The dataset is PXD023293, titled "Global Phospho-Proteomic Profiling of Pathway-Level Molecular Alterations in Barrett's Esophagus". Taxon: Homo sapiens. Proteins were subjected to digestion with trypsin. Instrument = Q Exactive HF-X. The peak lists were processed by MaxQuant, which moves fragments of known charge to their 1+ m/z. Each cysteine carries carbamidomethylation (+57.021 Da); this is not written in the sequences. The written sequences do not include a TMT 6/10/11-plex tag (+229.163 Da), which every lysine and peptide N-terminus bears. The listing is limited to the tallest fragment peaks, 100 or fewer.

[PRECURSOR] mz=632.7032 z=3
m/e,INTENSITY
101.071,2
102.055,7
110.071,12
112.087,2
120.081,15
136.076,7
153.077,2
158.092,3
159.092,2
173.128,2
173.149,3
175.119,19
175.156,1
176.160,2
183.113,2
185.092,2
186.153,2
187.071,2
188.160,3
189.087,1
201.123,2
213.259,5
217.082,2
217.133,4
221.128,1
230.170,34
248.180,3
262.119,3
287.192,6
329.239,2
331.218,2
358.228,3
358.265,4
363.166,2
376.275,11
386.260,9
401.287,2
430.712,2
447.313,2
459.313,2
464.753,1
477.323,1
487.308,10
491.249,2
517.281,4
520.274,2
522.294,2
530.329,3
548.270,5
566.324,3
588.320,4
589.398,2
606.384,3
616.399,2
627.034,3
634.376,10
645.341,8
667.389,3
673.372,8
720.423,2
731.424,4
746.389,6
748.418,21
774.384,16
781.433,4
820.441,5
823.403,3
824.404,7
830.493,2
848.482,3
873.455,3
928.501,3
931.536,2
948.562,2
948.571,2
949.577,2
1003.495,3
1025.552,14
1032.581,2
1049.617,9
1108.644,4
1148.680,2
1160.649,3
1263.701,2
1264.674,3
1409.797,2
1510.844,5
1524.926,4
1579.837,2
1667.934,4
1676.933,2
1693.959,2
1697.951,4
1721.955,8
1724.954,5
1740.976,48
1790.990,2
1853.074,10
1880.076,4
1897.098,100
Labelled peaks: 112.087: Imm-R-NH3, 120.081: Imm-F, 158.092: y1-NH3, 175.119: y1, 230.170: cleaved tag, 287.192: b1, 358.265: a2, 363.166: internal TFN, 386.260: b2, 459.313: a3, 487.308: b3, 606.384: a4, 616.399: y3-NH3, 627.034: p-NH3 3+, 634.376: b4, 720.423: a5, 731.424: y4-NH3, 748.418: b5, 830.493: y5-NH3, 931.536: y6-NH3, 948.571: y6, 1032.581: y7-NH3, 1049.617: y7, 1148.680: y8, 1409.797: y10, 1510.844: y11
Sequence: GVTFNVTTVDTKR, probability 99%
Chemical formula: C78[13C]8H144N20[15N]2O25
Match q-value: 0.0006
Source protein: Chloride intracellular channel protein 1 (CLIC1, O00299)
Location: 38-50
Organism: Homo sapiens
Measured neutral mass: 1895.088 Da
Stretches of unproven order: T8-K12